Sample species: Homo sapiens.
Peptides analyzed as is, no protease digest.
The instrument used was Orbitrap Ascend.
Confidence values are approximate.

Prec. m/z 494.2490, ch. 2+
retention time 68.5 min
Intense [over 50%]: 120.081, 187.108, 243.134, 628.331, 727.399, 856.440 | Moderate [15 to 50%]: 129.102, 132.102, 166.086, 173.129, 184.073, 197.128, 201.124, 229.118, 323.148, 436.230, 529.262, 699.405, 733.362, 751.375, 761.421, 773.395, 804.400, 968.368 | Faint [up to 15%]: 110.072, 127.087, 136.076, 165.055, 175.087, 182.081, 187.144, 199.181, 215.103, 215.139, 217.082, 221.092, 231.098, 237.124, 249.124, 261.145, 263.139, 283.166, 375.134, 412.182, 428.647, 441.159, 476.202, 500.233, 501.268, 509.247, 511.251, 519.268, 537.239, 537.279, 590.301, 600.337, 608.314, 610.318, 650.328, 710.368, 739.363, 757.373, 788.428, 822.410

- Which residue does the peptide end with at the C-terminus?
  Phenylalanine [F].

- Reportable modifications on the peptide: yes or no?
  No reportable modification.

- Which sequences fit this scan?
  DVANHLTAF [almost certain, 99%]

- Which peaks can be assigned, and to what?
  imm. H = 110.07 | imm. F = 120.08 | y1 = 166.09 | a2 = 187.11 | b2 = 215.10 | y2 = 237.12 | ANH internal = 323.15 | ANHL internal = 436.23 | a5 = 509.25 | b5 = 537.24 | b6 = 650.33 | b7-H2O = 733.36 | b7 = 751.38 | y7 = 773.40 | b8-H2O = 804.40 | b8 = 822.41

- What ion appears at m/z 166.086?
  You are looking at y1 at m/z 166.086, which corresponds to the last residue (F), charge 1+.